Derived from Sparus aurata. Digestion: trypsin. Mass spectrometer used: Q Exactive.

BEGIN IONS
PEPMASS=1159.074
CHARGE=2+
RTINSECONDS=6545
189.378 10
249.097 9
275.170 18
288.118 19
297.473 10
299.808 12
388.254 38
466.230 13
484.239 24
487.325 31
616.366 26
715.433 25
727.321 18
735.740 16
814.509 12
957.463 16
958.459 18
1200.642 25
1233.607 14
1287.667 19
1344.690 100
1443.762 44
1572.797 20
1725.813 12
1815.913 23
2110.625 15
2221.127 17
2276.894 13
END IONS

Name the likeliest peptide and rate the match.
1) ESALTNEEVGSDLEQVEVLQK, 99%

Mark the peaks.
y2 275.170, b3 288.118, y3 388.254, b5-H2O 484.239, y4 487.325, y5 616.366, y6 715.433, b7-H2O 727.321, y10 1200.642, y11 1287.667, y12 1344.690, y13 1443.762, y14 1572.797, y16 1815.913

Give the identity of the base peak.
It is y12 at m/z 1344.690: the last 12 residues (GSDLEQVEVLQK), charge 1+.